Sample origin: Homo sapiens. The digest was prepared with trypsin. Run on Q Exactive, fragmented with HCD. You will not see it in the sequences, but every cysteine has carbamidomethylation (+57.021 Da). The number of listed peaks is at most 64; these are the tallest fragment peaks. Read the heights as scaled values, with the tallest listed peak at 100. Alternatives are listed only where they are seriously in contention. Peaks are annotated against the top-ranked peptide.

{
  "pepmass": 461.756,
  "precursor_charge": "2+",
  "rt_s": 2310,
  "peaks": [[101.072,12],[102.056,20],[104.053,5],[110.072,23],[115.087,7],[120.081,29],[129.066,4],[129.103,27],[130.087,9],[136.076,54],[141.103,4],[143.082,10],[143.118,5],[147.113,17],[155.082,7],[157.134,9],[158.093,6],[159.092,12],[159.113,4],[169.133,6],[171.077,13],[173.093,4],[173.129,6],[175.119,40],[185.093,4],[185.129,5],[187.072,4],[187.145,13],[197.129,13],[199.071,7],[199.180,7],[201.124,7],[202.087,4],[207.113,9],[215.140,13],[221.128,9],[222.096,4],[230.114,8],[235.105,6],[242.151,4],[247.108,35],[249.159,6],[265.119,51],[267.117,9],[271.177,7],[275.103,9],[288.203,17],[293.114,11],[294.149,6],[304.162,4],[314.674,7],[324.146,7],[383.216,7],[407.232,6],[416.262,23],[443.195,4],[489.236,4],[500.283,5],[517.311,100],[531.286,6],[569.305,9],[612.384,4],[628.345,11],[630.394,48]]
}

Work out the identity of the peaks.
517.31,y4
136.08,Imm-Y
265.12,a2
630.39,y5
175.12,y1
416.26,y3
102.06,a1
288.20,y2
215.14,IT internal
187.15,IT-CO internal
197.13,IT-H2O internal
101.07,Imm-Q
293.11,b2
275.10,b2-H2O
230.11,TQ internal
271.18,y2-NH3
158.09,y1-NH3
500.28,y4-NH3
612.38,y5-H2O
242.15,QL internal
489.24,b4-H2O

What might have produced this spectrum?
EYITQLR 0.99

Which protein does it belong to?
Complement C3 (C3, Q2UVX4, Bos taurus), residues 727 to 733.

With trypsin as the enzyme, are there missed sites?
Count: 0.

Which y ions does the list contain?
y1, y2, y3, y4 and y5.

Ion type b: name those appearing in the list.
b2.